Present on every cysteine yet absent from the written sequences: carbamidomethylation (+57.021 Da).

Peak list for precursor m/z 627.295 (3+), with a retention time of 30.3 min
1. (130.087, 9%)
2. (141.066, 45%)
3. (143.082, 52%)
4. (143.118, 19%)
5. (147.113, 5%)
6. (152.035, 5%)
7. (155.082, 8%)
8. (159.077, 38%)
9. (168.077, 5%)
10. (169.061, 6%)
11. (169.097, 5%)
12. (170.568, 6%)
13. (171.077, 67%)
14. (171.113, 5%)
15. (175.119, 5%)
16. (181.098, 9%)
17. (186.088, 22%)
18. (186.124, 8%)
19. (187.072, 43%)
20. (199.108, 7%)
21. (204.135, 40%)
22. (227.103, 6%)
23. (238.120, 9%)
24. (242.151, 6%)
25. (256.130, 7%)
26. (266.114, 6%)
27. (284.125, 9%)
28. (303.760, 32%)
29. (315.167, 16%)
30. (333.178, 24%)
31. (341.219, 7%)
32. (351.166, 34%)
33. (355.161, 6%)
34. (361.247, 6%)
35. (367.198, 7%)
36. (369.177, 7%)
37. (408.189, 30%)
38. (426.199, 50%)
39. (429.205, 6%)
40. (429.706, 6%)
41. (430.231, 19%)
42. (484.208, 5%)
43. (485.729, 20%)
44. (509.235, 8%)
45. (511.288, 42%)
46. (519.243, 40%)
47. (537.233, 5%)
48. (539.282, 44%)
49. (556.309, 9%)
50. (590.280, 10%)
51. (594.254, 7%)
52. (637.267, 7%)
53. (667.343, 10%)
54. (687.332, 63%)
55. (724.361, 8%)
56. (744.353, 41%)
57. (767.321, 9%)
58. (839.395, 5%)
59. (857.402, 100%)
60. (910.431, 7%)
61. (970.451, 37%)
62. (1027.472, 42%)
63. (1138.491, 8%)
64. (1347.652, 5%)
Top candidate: GEP(+15.99)GPTGIQGP(+15.99)P(+15.99)GPAGEEGK [possible, 60%] or GEPGP(+15.99)TGIQGP(+15.99)P(+15.99)GPAGEEGK [unlikely, 10%]
The peaks do not settle the modification site.
Measured neutral mass: 1878.863 Da
Peak labels (best match): 857.40 -> y9; 171.08 -> P(+15.99)G internal; 687.33 -> y7; 143.08 -> P(+15.99)G-CO internal; 426.20 -> P(+15.99)GPTG internal; 539.28 -> P(+15.99)GPTGI internal; 187.07 -> b2; 1027.47 -> y11; 744.35 -> y8; 519.24 -> y5; 204.14 -> y2; 159.08 -> a2; 970.45 -> y10; 333.18 -> y3; 186.09 -> QG internal; 485.73 -> y10++; 143.12 -> GI-CO internal; 315.17 -> y3-H2O; 590.28 -> y6; 181.10 -> PT-H2O internal; 130.09 -> y1-NH3; 238.12 -> GPT-H2O internal; 284.13 -> GP(+15.99)P(+15.99) internal; 509.24 -> P(+15.99)P(+15.99)GPAG internal; 155.08 -> GP internal; 186.12 -> y2-H2O; 199.11 -> PT internal; 594.25 -> b7-H2O; 910.43 -> b10; 369.18 -> P(+15.99)GPT internal; 256.13 -> GPT internal; 242.15 -> IQ internal; 227.10 -> P(+15.99)P(+15.99) internal; 169.06 -> b2-H2O; 355.16 -> PAGE internal; 429.71 -> y9++ isotope; 429.21 -> y9++; 147.11 -> y1; 537.23 -> b6-H2O; 169.10 -> PA internal; 839.40 -> y9-H2O; 484.21 -> PAGEE internal; 171.11 -> GI internal

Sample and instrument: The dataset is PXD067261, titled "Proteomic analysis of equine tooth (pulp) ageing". The sample is from Equus caballus. Sample conditions: material: dental pulp of cheek tooth; extract: guanidine hydrochloride extract. Digestion: trypsin. The mass spectrometer used for acquisition was Q Exactive HF.